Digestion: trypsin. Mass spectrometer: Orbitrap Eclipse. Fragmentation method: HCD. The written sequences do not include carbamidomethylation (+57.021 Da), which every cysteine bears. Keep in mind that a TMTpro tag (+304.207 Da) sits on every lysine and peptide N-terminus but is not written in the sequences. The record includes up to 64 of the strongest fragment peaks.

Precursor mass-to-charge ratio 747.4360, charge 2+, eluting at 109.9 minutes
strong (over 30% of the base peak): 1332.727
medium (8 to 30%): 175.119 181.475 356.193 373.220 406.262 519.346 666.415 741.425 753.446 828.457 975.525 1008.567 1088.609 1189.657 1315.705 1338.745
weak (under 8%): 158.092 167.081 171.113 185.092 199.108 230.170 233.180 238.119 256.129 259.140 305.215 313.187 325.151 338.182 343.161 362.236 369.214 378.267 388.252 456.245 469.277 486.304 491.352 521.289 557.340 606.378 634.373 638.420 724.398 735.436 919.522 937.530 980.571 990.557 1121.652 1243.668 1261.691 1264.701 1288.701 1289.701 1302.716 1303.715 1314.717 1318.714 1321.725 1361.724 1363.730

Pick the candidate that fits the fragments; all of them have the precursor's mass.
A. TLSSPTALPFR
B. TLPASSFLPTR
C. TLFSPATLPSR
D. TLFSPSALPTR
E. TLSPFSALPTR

D (TLFSPSALPTR). b and y ions matched: 6 for A, 9 for B, 9 for C, 15 for D and 12 for E.

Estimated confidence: 99%
Interpreted peaks: y1-NH3 (158.09) | internal SP-H2O (167.08) | internal PT-CO (171.11) | y1 (175.12) | internal SP (185.09) | internal PT (199.11) | internal PSA-H2O (238.12) | internal PSA (256.13) | y2-NH3 (259.14) | whole tag (305.22) | internal SPSA (343.16) | y3-NH3 (356.19) | internal PSAL (369.21) | y3 (373.22) | a1 (378.27) | b1 (406.26) | y4-NH3 (469.28) | y4 (486.30) | a2 (491.35) | b2 (519.35) | y5 (557.34) | a3 (638.42) | b3 (666.42) | y7-NH3 (724.40) | b4-H2O (735.44) | y7 (741.43) | b4 (753.45) | y8 (828.46) | b6-H2O (919.52) | b6 (937.53) | y9 (975.53) | a7 (980.57) | b7-H2O (990.56) | b7 (1008.57) | y10 (1088.61) | b8 (1121.65)